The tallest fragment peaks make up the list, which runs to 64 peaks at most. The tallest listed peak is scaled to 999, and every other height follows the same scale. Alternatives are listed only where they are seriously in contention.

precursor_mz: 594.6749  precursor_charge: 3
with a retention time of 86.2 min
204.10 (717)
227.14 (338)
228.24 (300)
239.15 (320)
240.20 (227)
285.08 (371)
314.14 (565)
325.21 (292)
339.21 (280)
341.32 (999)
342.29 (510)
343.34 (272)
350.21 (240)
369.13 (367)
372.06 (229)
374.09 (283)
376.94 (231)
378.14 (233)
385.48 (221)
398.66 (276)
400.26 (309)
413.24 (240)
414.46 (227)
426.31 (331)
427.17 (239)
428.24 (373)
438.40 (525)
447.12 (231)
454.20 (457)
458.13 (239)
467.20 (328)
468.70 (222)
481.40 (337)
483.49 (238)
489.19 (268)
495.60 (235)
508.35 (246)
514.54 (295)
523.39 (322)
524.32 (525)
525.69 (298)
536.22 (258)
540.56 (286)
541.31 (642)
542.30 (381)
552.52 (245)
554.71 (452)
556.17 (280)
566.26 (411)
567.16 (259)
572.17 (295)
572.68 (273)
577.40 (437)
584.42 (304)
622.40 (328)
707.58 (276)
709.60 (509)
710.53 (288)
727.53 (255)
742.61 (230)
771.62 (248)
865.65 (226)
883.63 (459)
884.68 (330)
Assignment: no confident match

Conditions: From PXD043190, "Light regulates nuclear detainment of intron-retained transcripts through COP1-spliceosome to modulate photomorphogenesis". The biological source of the sample is Arabidopsis thaliana. enzyme=trypsin. Spectra were recorded on Orbitrap Fusion using HCD fragmentation. Low-resolution MS/MS; allow 0.5 m/z on fragment masses.